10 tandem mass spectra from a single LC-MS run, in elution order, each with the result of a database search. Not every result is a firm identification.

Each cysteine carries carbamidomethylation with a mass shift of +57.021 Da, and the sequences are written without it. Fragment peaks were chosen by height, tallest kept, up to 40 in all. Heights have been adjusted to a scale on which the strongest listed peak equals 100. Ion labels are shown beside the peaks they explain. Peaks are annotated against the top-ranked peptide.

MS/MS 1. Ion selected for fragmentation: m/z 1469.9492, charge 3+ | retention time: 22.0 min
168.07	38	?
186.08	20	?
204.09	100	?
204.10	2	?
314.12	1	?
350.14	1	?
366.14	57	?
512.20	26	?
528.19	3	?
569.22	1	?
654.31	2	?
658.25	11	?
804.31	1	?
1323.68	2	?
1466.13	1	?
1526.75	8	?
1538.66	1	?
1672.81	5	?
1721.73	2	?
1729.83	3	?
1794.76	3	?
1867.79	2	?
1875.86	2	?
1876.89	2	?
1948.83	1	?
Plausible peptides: no confident match

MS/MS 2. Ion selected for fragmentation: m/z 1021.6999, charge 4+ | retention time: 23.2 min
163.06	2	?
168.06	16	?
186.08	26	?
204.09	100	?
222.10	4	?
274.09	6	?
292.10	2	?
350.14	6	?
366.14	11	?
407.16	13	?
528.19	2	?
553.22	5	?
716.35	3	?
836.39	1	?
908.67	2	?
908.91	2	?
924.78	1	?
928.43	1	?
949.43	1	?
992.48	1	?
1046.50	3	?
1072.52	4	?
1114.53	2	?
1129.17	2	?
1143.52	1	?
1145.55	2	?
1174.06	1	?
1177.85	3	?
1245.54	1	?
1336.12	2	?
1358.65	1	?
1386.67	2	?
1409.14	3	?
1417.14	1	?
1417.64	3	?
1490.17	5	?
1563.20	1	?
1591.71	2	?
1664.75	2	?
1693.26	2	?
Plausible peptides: unidentified

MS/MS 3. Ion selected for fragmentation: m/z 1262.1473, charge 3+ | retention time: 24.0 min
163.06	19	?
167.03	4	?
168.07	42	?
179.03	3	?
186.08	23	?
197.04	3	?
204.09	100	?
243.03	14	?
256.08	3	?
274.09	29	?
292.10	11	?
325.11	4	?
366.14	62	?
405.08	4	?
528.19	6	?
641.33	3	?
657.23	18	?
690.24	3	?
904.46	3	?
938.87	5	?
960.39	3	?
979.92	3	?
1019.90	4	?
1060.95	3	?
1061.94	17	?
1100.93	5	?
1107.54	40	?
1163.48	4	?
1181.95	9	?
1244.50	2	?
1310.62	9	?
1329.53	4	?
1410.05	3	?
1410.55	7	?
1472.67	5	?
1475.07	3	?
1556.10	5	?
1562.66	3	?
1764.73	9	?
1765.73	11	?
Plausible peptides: unidentified

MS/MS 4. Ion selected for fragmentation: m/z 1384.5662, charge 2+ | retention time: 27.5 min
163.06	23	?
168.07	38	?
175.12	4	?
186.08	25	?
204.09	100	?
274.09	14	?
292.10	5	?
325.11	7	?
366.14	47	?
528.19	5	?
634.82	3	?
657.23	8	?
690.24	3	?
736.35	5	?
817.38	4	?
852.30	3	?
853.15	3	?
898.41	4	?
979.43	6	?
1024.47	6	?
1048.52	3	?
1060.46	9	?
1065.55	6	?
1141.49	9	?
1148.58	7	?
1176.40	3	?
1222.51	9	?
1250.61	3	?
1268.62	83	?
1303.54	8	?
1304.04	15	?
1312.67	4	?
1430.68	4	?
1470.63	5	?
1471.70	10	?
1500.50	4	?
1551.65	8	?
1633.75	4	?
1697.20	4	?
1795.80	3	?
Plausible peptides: unidentified

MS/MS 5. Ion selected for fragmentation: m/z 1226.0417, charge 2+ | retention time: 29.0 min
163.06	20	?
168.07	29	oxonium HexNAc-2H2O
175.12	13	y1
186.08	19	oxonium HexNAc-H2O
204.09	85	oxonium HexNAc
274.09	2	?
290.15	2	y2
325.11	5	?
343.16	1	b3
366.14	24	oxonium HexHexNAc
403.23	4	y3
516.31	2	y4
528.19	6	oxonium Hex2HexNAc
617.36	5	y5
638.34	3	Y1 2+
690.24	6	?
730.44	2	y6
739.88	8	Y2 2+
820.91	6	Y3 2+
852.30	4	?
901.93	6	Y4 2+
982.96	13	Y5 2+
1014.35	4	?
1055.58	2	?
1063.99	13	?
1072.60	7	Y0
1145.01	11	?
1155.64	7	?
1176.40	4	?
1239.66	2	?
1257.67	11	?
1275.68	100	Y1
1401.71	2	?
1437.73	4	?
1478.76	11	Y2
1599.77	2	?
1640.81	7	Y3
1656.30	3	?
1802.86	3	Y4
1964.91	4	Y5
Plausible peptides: {"EVN(+1378.48)ITIIDR": "probable"}
Matched intensity: 78%

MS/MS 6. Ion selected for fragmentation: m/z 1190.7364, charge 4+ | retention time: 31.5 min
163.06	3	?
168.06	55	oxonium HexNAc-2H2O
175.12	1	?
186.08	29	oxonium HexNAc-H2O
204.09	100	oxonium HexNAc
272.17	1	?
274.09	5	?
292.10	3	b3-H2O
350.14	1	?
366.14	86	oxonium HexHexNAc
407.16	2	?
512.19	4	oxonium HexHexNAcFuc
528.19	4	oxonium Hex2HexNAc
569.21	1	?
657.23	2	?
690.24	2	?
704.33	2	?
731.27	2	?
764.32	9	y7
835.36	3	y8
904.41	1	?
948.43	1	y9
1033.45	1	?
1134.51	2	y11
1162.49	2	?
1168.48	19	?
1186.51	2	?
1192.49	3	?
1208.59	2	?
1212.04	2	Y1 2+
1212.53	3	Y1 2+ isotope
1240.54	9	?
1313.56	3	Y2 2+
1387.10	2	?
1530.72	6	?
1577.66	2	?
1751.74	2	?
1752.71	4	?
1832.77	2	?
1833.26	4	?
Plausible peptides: {"GDHNDSYALLGELAPCGSTDK with an N-glycan of about 2540 Da, composition not settled": "probable"}

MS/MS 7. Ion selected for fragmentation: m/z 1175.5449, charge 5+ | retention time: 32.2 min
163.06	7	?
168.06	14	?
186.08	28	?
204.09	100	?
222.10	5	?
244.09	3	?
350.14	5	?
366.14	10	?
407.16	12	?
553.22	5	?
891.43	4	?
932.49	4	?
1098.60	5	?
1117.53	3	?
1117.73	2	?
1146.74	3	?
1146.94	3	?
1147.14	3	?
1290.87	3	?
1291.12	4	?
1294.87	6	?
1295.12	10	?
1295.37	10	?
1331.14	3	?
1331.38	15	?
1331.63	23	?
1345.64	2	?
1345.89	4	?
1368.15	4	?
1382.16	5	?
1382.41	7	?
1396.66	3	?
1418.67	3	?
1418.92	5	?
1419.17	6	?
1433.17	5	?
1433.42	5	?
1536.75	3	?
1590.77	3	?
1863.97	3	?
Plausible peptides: unidentified

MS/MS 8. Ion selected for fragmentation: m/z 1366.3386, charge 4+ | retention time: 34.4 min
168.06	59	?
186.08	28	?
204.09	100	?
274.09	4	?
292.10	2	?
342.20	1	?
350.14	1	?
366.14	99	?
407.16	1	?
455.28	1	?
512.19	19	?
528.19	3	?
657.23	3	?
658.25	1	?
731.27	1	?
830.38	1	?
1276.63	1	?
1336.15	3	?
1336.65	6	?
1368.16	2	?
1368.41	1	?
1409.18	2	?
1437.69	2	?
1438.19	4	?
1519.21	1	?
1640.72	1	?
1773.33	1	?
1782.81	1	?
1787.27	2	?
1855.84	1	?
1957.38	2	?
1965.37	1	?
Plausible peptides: none found

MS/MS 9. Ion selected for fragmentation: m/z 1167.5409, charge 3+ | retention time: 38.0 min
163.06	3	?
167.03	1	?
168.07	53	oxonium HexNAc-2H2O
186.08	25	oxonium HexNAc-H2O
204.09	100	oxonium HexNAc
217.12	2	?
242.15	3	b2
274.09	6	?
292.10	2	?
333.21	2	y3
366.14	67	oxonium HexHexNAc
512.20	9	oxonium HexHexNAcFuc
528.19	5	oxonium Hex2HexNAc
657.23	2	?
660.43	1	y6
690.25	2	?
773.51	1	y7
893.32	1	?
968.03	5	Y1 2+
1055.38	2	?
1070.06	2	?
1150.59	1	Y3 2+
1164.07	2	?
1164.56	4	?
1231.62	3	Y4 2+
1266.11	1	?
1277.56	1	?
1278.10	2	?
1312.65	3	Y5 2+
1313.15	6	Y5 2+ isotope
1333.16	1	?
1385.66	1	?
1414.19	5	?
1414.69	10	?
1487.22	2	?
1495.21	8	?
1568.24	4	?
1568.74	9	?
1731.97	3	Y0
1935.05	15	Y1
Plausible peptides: {"LQLSNGNMTLTLLSVK plus an N-glycan near 1769 Da; its composition is open": "probable"}

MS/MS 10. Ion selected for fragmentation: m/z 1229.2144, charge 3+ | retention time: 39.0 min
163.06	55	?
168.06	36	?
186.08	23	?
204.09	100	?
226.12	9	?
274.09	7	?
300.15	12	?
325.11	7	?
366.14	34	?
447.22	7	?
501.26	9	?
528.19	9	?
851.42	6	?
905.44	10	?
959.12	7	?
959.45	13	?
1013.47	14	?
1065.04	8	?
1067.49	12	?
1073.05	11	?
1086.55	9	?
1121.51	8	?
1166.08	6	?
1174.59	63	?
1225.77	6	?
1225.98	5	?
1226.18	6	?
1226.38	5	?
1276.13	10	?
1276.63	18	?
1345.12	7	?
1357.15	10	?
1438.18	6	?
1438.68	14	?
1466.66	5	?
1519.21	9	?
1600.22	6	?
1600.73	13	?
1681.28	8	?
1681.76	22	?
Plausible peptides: unassigned

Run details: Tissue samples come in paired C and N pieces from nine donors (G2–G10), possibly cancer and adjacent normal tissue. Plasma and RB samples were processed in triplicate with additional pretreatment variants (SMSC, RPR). The proteins had been digested by trypsin. The experiment used HCD for fragmentation.